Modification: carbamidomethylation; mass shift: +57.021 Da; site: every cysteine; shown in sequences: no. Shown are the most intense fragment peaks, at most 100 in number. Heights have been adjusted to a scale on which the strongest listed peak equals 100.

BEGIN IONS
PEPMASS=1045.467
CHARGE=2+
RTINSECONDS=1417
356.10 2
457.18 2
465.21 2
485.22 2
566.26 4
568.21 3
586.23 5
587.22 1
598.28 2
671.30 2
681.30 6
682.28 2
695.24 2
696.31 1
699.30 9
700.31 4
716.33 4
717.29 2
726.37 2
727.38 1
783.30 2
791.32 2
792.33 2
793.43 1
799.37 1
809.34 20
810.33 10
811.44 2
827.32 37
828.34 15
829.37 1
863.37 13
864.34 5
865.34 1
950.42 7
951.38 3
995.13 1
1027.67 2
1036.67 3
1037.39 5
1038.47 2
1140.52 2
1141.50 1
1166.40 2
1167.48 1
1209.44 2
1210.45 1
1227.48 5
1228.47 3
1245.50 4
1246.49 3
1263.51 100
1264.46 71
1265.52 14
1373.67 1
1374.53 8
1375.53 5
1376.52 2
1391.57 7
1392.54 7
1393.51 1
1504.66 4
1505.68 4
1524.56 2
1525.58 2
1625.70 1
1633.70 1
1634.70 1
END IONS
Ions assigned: 465.21 [y4], 566.26 [y5], 568.21 [b5-H2O], 586.23 [b5], 587.22 [b5 13C], 671.30 [a6], 681.30 [b6-H2O], 695.24 [y6], 696.31 [y6 13C], 699.30 [b6], 700.31 [b6 13C], 809.34 [b7-H2O], 827.32 [b7], 828.34 [b7 13C], 863.37 [y8], 864.34 [y8 13C], 950.42 [y9], 951.38 [y9 13C], 1036.67 [precursor-H2O(2+)], 1037.39 [y10], 1038.47 [y10 13C], 1140.52 [b10], 1141.50 [b10 13C], 1209.44 [b11-H2O], 1227.48 [b11], 1228.47 [b11 13C], 1245.50 [y12-H2O], 1263.51 [y12], 1264.46 [y12 13C], 1374.53 [y13-NH3], 1375.53 [y13-NH3 13C], 1391.57 [y13], 1392.54 [y13 13C], 1504.66 [y14], 1505.68 [y14 13C], 1625.70 [b15]
Rank 1: TPEEELQPESSPAETSACK - near certain, 99%
PTMs: only the fixed ones | Residues whose order the peaks leave open: T1-E5, P8-E9, P12-A13, S16-K19

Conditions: Sample conditions: run type: standard; material: synthetic tryptic peptide pool. Fragment spectra were generated by CID and measured on Orbitrap Fusion ETD. Fragments were measured at unit resolution, so match them within 0.5 m/z. Material: synthetic peptides.